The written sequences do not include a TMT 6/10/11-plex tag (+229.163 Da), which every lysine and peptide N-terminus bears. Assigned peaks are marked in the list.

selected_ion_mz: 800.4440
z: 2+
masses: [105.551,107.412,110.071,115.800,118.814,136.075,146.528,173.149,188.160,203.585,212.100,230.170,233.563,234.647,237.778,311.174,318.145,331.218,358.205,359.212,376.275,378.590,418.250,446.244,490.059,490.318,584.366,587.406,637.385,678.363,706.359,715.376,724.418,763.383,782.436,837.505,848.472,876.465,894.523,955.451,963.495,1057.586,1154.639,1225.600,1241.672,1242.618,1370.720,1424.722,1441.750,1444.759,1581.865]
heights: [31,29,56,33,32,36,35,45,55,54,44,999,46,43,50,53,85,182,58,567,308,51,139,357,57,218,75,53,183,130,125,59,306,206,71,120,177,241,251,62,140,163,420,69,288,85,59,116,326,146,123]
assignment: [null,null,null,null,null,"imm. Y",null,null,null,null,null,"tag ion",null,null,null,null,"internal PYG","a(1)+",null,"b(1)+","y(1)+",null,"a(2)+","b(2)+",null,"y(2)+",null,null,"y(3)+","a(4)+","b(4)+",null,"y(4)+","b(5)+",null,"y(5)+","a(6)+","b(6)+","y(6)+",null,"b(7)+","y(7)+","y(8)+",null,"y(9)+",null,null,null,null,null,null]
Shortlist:
1. ESPYGLSFNK | almost certain
Chemical formula: C68[13C]8H116N14[15N]2O21
Monoisotopic mass: 1598.8710 Da
Precursor mass error: +1.5 ppm
Matched intensity: 74%
Protein match: Tight junction protein 1 (TJP1, O97758)
Residues the ladder does not order: none

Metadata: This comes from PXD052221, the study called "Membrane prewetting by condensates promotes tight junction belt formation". Source species: Canis lupus familiaris. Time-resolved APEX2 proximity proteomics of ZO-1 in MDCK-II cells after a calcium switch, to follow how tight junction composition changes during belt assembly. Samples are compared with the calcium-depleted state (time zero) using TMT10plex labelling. Recorded for this sample: strain: MDCK-II. Protease used: trypsin. Recorded on Orbitrap Fusion Lumos.